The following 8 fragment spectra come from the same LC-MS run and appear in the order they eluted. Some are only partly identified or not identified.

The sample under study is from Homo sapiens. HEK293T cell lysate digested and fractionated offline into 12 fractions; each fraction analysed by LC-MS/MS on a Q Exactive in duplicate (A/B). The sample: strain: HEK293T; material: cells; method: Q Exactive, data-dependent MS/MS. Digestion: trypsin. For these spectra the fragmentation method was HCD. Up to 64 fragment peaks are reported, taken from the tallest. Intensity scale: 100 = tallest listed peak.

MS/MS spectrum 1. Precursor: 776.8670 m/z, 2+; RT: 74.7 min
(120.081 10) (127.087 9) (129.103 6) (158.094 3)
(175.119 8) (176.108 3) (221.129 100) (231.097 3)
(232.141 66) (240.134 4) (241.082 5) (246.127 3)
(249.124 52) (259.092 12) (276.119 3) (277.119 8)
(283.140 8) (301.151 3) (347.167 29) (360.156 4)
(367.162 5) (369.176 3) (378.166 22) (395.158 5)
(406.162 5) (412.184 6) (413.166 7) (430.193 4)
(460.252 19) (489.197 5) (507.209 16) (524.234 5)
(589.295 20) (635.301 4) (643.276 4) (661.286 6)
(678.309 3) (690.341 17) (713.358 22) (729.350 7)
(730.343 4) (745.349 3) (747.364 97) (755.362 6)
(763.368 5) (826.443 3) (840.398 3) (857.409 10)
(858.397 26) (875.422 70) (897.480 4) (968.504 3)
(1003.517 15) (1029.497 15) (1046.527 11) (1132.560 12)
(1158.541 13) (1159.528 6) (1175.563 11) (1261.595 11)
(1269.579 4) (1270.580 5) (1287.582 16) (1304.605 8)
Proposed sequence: TFEEK(+43.01)QGTEIDGR
P(correct): 99%
Competing matches: none in contention
PTMs: carbamylation on K5 | Precursor mass error: +1.9 ppm | Protein: Nucleolin (NCL, P19338)
Fragment ions: a2 221.129 | y7 747.364 | y8 875.422 | y2 232.141 | b2 249.124 | y3 347.167 | y8-NH3 858.397 | b3 378.166 | y5 589.295 | y4 460.252 | y6 690.341 | y11-NH3 1287.582 | b4 507.209 | y9-NH3 1029.497 | y10-NH3 1158.541 | internal EE 259.092 | y10 1175.563 | y9 1046.527 | y8-H2O 857.409 | imm. F 120.081 | internal EK(+43.01)-H2O 283.140 | y11 1304.605 | y1 175.119 | internal FE 277.119 | y7-H2O 729.350 | b5-NH3 661.286 | internal EEK(+43.01)-H2O 412.184 | b4-H2O 489.197 | internal FEE 406.162 | internal EE-H2O 241.082 | y7-NH3 730.343 | internal EEK(+43.01) 430.193 | b3-H2O 360.156 | b5 678.309 | internal TE 231.097 | y1-NH3 158.094 | internal EK(+43.01) 301.151

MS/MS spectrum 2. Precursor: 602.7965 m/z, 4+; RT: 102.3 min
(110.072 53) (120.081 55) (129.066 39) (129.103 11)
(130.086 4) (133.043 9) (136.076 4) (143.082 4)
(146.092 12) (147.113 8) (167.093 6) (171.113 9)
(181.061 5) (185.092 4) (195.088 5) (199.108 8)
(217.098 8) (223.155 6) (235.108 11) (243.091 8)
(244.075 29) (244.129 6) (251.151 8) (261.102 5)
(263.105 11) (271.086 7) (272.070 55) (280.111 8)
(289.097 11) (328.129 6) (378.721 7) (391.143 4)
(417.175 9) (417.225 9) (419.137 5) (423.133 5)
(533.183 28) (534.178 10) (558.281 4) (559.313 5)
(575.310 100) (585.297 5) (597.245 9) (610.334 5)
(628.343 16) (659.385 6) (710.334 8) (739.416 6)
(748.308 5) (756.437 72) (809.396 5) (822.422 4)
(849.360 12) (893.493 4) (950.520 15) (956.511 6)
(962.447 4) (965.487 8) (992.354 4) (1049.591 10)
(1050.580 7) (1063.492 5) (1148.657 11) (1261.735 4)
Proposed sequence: QC(+57.02)FDPTC(+57.02)THIVVGHPLRNEK
P(correct): 90%
Competing matches: none in contention
PTMs: carbamidomethylation on C2 and carbamidomethylation on C7 | Precursor mass error: +1.8 ppm | Protein: DNA topoisomerase 2-binding protein 1 (TOPBP1, Q92547)
Fragment ions: y6 756.437 | b2-NH3 272.070 | imm. F 120.081 | imm. H 110.072 | b4-H2O 533.183 | y8 950.520 | y1-H2O 129.103 | internal FD 263.105 | y10 1148.657 | b2 289.097 | internal FD-CO 235.108 | y9 1049.591 | internal PT-CO 171.113 | internal PTC(+57.02)TH 597.245 | imm. C(cam) 133.043 | internal HI 251.151 | internal PT 199.108 | y1 147.113 | internal PTC(+57.02)THI 710.334 | y6++ 378.721 | b2-H2O 271.086 | internal GH-CO 167.093 | y5 659.385 | internal HI-CO 223.155 | y6-NH3 739.416 | b3-NH3 419.137 | internal C(+57.02)FD 423.133 | internal PLRNE 610.334 | internal GH 195.088 | a2 261.102 | y11 1261.735 | y7 893.493 | y1-NH3 130.086 | b8-H2O 992.354

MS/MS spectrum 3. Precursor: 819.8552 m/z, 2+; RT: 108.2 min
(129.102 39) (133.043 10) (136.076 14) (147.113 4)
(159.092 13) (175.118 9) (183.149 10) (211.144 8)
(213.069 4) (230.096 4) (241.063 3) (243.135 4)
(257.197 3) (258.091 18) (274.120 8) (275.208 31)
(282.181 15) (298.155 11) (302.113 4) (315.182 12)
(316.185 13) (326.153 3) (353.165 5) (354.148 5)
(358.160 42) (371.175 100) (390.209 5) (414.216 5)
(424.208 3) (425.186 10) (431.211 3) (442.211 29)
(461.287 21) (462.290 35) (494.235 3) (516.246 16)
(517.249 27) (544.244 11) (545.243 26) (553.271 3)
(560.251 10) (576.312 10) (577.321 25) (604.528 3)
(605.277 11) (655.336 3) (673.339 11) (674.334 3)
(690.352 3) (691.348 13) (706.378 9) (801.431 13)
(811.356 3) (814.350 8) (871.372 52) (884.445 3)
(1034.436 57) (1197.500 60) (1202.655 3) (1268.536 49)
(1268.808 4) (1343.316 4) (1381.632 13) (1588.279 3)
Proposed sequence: C(+57.02)PLAYYGC(+57.02)TYSQR
P(correct): 99%
Competing matches: none in contention
PTMs: carbamidomethylation on C1 and carbamidomethylation on C8 | Precursor mass error: -0.5 ppm | Protein: F-box only protein 30 (FBXO30, Q8TB52)
Fragment ions: b3 371.175 | y9 1197.500 | y8 1034.436 | y7 871.372 | y10 1268.536 | b4 442.211 | b2 258.091 | internal PLA 282.181 | imm. Y 136.076 | y11 1381.632 | b5 605.277 | internal PL-CO 183.149 | a1 133.043 | y1 175.118 | y6 814.350 | internal PL 211.144 | b3-H2O 353.165 | y3 390.209 | a4 414.216 | a2 230.096 | y4 553.271

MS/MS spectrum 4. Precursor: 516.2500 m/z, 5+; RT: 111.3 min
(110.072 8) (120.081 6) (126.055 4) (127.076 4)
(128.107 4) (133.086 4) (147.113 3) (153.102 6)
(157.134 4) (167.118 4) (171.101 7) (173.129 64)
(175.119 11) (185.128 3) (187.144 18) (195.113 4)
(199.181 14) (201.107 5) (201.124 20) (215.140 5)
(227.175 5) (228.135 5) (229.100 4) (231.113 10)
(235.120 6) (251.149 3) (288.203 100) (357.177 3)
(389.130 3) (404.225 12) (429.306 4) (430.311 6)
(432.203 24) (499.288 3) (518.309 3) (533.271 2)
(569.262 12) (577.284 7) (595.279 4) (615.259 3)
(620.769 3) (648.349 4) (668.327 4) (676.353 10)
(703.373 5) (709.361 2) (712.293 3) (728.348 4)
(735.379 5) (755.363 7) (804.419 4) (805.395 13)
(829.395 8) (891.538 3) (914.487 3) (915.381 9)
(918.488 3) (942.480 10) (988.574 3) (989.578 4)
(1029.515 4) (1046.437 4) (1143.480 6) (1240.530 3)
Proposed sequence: TVTIEN(+0.98)HPHLPPPPMC(+57.02)SVHPC(+57.02)R
P(correct): 80%
Competing matches: TVTIENHPHLPPPPMC(+57.02)SVHPC(+57.02)R picked at isotope +1 (10%)
The extra dalton could be deamidation or an isotope peak.
Protein: Ubiquitin-like-conjugating enzyme ATG3 (ATG3, Q9NT62)
Fragment ions for the first candidate: a2 173.129 | y3 432.203 | b2 201.124 | y4 569.262 | y1 175.119 | y7 915.381 | imm. H 110.072 | y6 755.363 | y9 1143.480 | y8 1046.437 | y5 668.327 | internal PMC(+57.02)SVH 712.293 | y10++ 620.769 | y10 1240.530 | internal PMC(+57.02) 389.130 | b13-NH3++ 709.361

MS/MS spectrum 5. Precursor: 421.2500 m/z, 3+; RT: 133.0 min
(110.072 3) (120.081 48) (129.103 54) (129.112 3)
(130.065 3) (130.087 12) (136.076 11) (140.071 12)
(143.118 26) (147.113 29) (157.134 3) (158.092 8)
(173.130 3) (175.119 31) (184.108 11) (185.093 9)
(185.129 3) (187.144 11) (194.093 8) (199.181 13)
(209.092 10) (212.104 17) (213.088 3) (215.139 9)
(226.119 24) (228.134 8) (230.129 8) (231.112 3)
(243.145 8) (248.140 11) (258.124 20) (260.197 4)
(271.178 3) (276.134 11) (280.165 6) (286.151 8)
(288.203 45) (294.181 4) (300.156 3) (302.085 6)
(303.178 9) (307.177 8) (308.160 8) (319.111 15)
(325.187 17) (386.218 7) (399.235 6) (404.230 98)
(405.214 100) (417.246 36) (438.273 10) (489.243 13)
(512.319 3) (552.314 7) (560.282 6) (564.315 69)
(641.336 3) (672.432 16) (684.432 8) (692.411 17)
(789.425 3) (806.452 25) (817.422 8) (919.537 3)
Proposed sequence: QTIINKFELR
P(correct): 90%
Competing matches: none in contention
PTMs: none | Precursor mass error: +7.2 ppm | Protein: Pericentrin (PCNT, O95613)
Fragment ions: internal KFE 405.214 | y4 564.315 | imm. F 120.081 | y2 288.203 | y3 417.246 | y1 175.119 | y6 806.452 | y5 692.411 | b2-H2O 212.104 | b3-H2O 325.187 | b4-H2O 438.273 | y1-NH3 158.092 | b5-H2O 552.314 | y3-H2O 399.235 | y2-NH3 271.178 | y6-NH3 789.425 | b2-NH3 213.088 | y7 919.537

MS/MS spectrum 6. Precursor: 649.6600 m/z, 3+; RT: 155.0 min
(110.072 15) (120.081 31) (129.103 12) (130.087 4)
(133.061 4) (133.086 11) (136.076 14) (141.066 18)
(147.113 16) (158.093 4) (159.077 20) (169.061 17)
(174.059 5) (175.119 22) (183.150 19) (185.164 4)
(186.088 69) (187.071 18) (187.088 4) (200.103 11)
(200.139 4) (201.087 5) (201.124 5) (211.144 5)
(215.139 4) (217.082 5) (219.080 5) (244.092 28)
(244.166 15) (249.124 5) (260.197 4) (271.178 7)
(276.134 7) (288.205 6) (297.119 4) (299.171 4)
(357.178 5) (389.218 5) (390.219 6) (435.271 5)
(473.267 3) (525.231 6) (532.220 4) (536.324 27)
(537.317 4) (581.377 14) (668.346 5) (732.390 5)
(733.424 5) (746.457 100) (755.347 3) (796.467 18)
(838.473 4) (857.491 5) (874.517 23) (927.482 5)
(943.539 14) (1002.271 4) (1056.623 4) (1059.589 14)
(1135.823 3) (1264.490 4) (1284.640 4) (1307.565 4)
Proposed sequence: ANIGDAQAM(+15.99)GQQPITFLR
P(correct): 90%
Competing matches: none in contention
PTMs: oxidation on M9 | Precursor mass error: -5.0 ppm | Protein: Alanine aminotransferase 2 (GPT2, Q8TD30)
Fragment ions: y6 746.457 | b2 186.088 | imm. F 120.081 | internal GDA 244.092 | y4 536.324 | y7 874.517 | y1 175.119 | internal DA-CO 159.077 | internal PI-CO 183.150 | internal DA 187.071 | b2-NH3 169.061 | y9 1059.589 | internal AQ 200.103 | a3 271.178 | y2 288.205 | b6-NH3 525.231 | internal IGDA 357.178 | internal TF 249.124 | y3 435.271 | internal AM(+15.99) 219.080 | internal PI 211.144 | y7-NH3 857.491 | internal IT 215.139 | a2 158.093 | b3 299.171

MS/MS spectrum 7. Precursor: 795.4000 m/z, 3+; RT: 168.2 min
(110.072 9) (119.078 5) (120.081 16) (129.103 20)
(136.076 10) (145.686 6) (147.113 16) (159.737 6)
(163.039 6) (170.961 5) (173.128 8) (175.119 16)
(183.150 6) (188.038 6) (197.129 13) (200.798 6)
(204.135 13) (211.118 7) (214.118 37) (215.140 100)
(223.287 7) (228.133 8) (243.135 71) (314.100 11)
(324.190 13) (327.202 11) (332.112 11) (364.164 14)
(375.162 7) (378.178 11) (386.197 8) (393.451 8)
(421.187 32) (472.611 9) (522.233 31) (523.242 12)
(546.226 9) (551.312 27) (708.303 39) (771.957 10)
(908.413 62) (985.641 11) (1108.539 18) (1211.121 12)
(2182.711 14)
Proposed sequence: ELVNLIDN(+0.98)HQVTVISGETGC(+57.02)GK
P(correct): 40%
Competing matches: ELVNLIDNHQ(+0.98)VTVISGETGC(+57.02)GK (35%); ELVNLIDNHQVTVISGETGC(+57.02)GK picked at isotope +1 (10%)
Protein: ATP-dependent DNA/RNA helicase DHX36 (DHX36, Q9H2U1)
Fragment ions for the first candidate: a2 215.140 | b2 243.135 | y9 908.413 | y7 708.303 | internal VN 214.118 | y4 421.187 | y5 522.233 | b5-H2O 551.312 | y1-H2O 129.103 | y11 1108.539 | y1 147.113 | y3 364.164 | b3-H2O 324.190 | y2 204.135 | internal LVN 327.202 | imm. H 110.072 | internal NL 228.133

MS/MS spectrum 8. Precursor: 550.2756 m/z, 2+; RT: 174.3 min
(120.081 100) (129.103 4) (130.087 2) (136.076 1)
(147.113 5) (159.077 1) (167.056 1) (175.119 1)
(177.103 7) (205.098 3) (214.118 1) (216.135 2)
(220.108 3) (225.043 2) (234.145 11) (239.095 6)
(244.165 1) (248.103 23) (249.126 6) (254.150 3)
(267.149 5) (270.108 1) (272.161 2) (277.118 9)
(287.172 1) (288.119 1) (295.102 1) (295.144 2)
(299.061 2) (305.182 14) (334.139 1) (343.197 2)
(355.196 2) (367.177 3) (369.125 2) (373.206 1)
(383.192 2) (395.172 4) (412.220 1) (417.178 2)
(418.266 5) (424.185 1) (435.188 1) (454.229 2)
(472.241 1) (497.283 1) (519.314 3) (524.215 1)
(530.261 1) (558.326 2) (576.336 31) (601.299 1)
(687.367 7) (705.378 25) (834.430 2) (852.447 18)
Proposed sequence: (+43.01)-GFFEGTIASK
P(correct): 99%
Competing matches: none in contention
PTMs: carbamylation on the N-terminus | Precursor mass error: +1.9 ppm | Protein: Coatomer subunit alpha (COPA, P53621)
Fragment ions: imm. F 120.081 | y6 576.336 | y7 705.378 | b2 248.103 | y8 852.447 | y3 305.182 | y2 234.145 | internal FE 277.118 | y7-H2O 687.367 | internal FE-CO 249.126 | internal FF-CO 267.149 | y4 418.266 | y1 147.113 | b3 395.172 | y1-H2O 129.103 | a2 220.108 | a3 367.177 | y5 519.314 | internal GTI-H2O 254.150 | y6-H2O 558.326 | internal FF 295.144 | y8-H2O 834.430 | y2-H2O 216.135 | y1-NH3 130.087 | internal GTI 272.161 | internal GTIA 343.197 | internal EGT-H2O 270.108 | internal FEG 334.139 | internal FEGT 435.188 | internal EGT 288.119 | y3-H2O 287.172 | b4 524.215 | internal TIAS 373.206 | internal FFE 424.185 | internal GT 159.077